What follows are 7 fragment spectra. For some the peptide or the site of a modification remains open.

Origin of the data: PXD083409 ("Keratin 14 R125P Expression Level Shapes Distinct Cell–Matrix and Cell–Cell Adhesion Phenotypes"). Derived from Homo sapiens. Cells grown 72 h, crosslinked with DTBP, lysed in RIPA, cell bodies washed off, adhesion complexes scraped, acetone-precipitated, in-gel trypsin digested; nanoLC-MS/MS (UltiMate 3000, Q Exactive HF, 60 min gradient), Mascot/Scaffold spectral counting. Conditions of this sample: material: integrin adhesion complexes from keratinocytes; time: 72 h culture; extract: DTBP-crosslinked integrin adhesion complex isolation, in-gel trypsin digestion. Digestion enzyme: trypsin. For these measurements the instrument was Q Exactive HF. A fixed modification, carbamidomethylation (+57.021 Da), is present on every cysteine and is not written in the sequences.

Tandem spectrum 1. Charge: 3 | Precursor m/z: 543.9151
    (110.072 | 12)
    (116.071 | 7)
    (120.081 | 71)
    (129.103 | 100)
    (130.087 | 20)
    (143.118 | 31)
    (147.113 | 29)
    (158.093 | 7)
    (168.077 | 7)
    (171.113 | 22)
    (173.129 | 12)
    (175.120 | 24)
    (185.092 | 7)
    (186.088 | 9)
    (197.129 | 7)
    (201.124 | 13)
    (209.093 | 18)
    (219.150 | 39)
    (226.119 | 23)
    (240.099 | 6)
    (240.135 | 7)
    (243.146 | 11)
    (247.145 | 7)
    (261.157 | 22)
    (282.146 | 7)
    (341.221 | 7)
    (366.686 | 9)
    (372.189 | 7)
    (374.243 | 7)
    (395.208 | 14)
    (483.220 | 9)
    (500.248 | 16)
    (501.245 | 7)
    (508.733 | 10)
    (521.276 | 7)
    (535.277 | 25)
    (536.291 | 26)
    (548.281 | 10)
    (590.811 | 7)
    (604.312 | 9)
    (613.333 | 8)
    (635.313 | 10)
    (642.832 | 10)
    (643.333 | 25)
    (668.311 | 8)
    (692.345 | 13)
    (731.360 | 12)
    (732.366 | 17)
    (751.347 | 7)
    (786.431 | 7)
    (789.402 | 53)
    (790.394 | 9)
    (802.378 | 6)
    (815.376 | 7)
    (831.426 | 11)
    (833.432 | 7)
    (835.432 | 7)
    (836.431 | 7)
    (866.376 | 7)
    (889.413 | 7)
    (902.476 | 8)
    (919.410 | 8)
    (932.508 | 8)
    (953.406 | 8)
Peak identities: 147.113 = y1 +K; 261.157 = y2 +N; 374.243 = y3 +I; 668.311 = y5 +MM[Dioxidation]; 243.146 = b2 +NK; 372.189 = b3 +E; 500.248 = b4 +Q; 613.333 = b5 +L; 129.103 = y1-H2O; 130.087 = y1-NH3; 751.347 = y6-CH4SO; 866.376 = y7-CH4SO; 953.406 = y8-CH4SO; 226.119 = b2-NH3; 483.220 = b4-NH3; 815.376 = prec 2+
Best match: NKEQLSDM[Oxidation]MM[Dioxidation]INK
Probability correct: 35%
Not ruled out: NKEQLSDM[Oxidation]M[Dioxidation]MINK - 30%; NKEQLSDMM[Dioxidation]M[Oxidation]INK - 25%
The site of the modification is ambiguous.
Species: Homo sapiens
Measured neutral mass: 1628.723 Da

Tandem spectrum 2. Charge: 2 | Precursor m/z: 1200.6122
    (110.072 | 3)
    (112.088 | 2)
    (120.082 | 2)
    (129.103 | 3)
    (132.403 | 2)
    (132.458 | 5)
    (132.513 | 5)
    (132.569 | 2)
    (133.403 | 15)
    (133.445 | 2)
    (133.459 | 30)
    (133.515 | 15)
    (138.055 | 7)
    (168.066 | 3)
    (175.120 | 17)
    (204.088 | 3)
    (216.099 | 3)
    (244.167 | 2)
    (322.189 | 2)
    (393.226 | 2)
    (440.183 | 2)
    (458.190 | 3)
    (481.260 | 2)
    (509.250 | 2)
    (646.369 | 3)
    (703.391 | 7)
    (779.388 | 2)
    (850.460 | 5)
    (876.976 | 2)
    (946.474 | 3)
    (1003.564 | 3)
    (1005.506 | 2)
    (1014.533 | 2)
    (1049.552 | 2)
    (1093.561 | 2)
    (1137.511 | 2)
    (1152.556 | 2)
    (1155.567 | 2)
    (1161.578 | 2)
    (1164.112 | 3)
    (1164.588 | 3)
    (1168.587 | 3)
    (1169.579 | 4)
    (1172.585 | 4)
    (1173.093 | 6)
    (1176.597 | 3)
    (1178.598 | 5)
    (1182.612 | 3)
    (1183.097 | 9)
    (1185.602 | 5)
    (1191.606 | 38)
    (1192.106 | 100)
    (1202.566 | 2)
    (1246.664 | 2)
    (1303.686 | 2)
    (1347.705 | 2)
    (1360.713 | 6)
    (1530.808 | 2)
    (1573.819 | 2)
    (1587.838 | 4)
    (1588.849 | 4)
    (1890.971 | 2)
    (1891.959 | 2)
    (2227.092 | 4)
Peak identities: 175.120 = y1 +R; 322.189 = y2 +F; 393.226 = y3 +A; 646.369 = y6 +PGV; 703.391 = y7 +G; 850.460 = y8 +F; 1049.552 = y22 2+; 216.099 = b2 +QS; 1246.664 = y12-NH3; 1303.686 = y13-NH3; 1360.713 = y14-NH3; 1587.838 = y17-NH3; 458.190 = b5-NH3; 1191.606 = prec-H2O 2+; 1192.106 = prec-NH3 2+; 112.088 = Imm-R-NH3; 120.082 = Imm-F; 1588.849 = y17-NH3 M+1
Best match: QSSATSSFGGLGGGSVR[Methyl]FGPGVAFR
Probability correct: 40%
Measured neutral mass: 2399.210 Da

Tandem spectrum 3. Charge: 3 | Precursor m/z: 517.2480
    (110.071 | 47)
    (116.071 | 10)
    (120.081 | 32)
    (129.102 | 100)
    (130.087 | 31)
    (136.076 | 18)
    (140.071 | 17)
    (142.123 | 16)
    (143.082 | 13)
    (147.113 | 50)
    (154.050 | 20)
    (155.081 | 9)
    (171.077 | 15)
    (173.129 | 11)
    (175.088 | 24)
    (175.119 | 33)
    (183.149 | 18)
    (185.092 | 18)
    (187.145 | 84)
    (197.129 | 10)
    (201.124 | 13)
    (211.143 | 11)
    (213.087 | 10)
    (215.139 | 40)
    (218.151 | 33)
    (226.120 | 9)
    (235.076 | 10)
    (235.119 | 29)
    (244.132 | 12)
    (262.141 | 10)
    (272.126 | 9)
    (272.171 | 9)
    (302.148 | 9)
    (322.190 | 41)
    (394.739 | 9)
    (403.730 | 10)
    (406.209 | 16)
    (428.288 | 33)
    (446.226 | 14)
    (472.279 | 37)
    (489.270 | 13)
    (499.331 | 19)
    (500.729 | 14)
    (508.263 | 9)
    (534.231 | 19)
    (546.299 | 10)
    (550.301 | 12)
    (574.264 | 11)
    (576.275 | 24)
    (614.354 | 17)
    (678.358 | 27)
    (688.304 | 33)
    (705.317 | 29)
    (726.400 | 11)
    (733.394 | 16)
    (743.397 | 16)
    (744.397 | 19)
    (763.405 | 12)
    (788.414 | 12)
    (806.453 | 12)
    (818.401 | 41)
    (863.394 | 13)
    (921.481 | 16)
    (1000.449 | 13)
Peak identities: 147.113 = y1 +K; 406.209 = y3 +GW[Oxidation]; 863.394 = y7; 1000.449 = y8 +H; 500.729 = y8 2+; 574.264 = y9 2+ +F; 215.139 = b2 +IT; 129.102 = y1-H2O; 130.087 = y1-NH3; 197.129 = b2-H2O; 187.145 = a2; 272.126 = int. VDG; 110.071 = Imm-H; 120.081 = Imm-F
Best match: ITSTFHQDVDGW[Oxidation]K
Probability correct: 75%
Measured neutral mass: 1548.722 Da

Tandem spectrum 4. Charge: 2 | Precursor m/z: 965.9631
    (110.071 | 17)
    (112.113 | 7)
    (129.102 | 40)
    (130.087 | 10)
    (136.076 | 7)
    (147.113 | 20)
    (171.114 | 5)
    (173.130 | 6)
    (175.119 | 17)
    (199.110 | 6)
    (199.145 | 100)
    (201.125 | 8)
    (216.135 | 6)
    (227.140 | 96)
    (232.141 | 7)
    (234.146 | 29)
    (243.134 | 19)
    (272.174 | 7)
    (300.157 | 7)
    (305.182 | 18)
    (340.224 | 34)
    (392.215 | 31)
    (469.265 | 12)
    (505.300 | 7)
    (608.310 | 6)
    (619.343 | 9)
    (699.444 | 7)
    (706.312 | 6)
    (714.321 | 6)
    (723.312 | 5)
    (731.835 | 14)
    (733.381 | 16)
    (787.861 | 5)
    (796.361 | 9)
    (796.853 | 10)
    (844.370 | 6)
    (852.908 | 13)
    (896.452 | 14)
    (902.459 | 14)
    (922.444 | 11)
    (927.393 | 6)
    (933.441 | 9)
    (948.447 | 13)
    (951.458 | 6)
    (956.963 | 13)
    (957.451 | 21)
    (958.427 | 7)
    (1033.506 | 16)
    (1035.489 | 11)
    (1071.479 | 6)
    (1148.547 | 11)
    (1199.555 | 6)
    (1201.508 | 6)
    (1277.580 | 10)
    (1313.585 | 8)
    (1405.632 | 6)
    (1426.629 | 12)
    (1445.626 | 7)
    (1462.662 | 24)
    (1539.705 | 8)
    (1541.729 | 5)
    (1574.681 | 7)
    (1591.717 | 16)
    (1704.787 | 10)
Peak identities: 147.113 = y1 +K; 234.146 = y2 +S; 305.182 = y3 +A; 392.215 = y4 +S; 505.300 = y5 +L; 619.343 = y6 +N; 733.381 = y7 +N; 896.452 = y8 +Y; 1033.506 = y9 +H; 1148.547 = y10 +D; 1277.580 = y11 +E; 1405.632 = y12 +Q; 1462.662 = y13 +G; 731.835 = y13 2+; 1591.717 = y14 +E; 796.361 = y14 2+; 1704.787 = y15 +L; 227.140 = b2 +[Delta:H(2)C(2)]-SL; 340.224 = b3 +L; 469.265 = b4 +E; 1035.489 = b9; 1426.629 = b12 +YNN; 1539.705 = b13 +L; 129.102 = y1-H2O; 130.087 = y1-NH3; 216.135 = y2-H2O; 1445.626 = y13-NH3; 1574.681 = y14-NH3; 199.145 = a2; 956.963 = prec-H2O 2+; 957.451 = prec-NH3 2+; 173.130 = int. LS-CO; 201.125 = int. LS; 243.134 = int. LE; 300.157 = int. LEG; 110.071 = Imm-H; 136.076 = Imm-Y
Best match: [Delta:H(2)C(2)]-SLLEGQEDHYNNLSASK
Probability correct: 80%
Measured neutral mass: 1929.912 Da

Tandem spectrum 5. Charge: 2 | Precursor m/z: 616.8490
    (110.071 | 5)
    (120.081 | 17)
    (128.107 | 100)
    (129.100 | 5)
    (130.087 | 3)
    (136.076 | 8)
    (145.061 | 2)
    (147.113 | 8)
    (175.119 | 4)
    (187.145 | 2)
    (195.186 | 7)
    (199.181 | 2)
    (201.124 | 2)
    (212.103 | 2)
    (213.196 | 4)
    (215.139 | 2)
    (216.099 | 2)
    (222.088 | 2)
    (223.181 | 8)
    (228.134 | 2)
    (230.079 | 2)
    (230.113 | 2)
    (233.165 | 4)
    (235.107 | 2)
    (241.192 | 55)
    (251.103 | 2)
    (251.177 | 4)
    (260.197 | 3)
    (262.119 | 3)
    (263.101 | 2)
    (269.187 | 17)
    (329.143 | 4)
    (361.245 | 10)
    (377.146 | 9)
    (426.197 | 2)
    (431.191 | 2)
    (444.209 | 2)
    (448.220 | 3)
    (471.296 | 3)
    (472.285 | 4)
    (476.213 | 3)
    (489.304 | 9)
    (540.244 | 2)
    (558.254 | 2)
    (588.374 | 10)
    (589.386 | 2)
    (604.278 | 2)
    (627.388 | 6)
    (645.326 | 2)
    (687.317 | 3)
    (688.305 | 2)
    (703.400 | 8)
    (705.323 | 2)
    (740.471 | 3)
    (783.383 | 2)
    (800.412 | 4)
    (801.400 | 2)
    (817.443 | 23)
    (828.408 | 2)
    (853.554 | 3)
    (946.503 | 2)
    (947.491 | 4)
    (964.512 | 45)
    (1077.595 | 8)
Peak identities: 147.113 = y1 +K; 260.197 = y2 +L; 361.245 = y3 +T; 489.304 = y4 +Q; 588.374 = y5 +V; 703.400 = y6 +D; 817.443 = y7 +N; 964.512 = y8 +F; 1077.595 = y9 +L; 269.187 = b2 +[Acetyl]-LL; 645.326 = b5 +FND; 130.087 = y1-NH3; 471.296 = y4-H2O; 800.412 = y7-NH3; 946.503 = y8-H2O; 947.491 = y8-NH3; 251.177 = b2-H2O; 128.107 = a1; 241.192 = a2; 187.145 = int. TL-CO; 212.103 = int. QT-H2O; 215.139 = int. TL; 228.134 = int. VQ; 230.079 = int. ND; 230.113 = int. QT; 262.119 = int. FN; 377.146 = int. FND; 444.209 = int. DVQT; 476.213 = int. FNDV; 120.081 = Imm-F
Best match: [Acetyl]-LLFNDVQTLK
Probability correct: 80%
Measured neutral mass: 1231.683 Da

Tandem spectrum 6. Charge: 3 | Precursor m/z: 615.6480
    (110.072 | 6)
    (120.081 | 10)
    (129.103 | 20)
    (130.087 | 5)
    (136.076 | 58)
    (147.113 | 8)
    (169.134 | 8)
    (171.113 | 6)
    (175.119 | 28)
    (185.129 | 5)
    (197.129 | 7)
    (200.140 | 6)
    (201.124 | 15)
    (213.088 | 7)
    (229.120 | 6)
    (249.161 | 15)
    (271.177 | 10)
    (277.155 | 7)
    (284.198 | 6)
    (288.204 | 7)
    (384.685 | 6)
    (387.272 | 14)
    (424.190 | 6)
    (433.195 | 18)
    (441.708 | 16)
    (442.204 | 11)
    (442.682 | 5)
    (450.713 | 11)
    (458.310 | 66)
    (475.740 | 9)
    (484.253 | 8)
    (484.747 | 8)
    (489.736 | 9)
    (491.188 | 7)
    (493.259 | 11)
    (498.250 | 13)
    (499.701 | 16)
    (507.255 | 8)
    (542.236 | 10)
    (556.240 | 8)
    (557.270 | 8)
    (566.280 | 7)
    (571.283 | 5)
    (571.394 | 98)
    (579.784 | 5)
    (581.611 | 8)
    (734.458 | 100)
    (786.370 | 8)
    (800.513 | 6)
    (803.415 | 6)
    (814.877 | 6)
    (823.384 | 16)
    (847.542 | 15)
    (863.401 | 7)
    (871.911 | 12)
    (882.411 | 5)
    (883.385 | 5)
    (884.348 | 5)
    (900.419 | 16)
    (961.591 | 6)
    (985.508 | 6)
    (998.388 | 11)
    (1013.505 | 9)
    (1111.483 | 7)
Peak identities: 175.119 = y1 +R; 288.204 = y2 +L; 387.272 = y3 +V; 458.310 = y4 +A; 571.394 = y5 +L; 734.458 = y6 +Y; 847.542 = y7 +L; 961.591 = y8 +N; 884.348 = b7; 442.682 = b7 2+; 998.388 = b8 +N; 499.701 = b8 2+; 1111.483 = b9 +L; 556.240 = b9 2+; 271.177 = y2-NH3; 786.370 = b7-H3PO4; 900.419 = b8-H3PO4; 450.713 = b8-H3PO4 2+; 491.188 = b8-NH3 2+; 1013.505 = b9-H3PO4; 507.255 = b9-H3PO4 2+; 171.113 = int. AV; 185.129 = int. LA; 249.161 = int. LY-CO; 277.155 = int. LY; 284.198 = int. LAV; 136.076 = Imm-Y
Best match: KRTS[Phospho]SEDNLYLAVLR
Probability correct: 45%
Not ruled out: KRTSS[Phospho]EDNLYLAVLR - 35%; KRT[Phospho]SSEDNLYLAVLR - 15%
The site of the modification is ambiguous.
Species: Homo sapiens
Measured neutral mass: 1843.922 Da

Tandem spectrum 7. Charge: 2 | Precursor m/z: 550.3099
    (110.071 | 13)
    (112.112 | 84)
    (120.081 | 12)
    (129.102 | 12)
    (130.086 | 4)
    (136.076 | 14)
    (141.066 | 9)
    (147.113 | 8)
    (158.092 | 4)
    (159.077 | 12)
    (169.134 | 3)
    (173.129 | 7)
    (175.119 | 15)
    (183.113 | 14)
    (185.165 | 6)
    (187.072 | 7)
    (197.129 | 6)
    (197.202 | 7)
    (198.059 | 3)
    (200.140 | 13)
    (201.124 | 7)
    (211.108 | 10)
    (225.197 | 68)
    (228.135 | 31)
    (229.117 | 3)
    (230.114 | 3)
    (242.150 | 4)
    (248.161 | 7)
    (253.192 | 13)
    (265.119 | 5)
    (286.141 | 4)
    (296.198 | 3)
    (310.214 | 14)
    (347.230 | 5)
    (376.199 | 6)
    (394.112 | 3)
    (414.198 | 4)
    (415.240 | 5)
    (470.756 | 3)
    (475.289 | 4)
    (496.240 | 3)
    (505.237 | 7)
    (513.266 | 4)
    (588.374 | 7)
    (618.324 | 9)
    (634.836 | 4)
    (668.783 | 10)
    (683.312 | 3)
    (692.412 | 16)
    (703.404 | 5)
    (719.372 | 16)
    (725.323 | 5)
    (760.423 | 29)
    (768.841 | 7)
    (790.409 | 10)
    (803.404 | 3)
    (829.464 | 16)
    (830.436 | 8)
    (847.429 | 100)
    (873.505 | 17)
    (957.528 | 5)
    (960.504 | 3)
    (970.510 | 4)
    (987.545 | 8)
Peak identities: 175.119 = y1 +R; 376.199 = y3 +NS; 505.237 = y4 +E; 618.324 = y5 +I; 719.372 = y6 +T; 790.409 = y7 +A; 847.429 = y8 +G; 253.192 = b2 +[Delta:H(2)C(2)]-IL; 310.214 = b3 +G; 158.092 = y1-NH3; 112.112 = a1; 225.197 = a2; 230.114 = int. GAT; 242.150 = int. LGA
Best match: [Delta:H(2)C(2)]-ILGATIENSR
Probability correct: 85%
Calculated mass: 1098.6033 Da
Species: Homo sapiens
Measured neutral mass: 1098.605 Da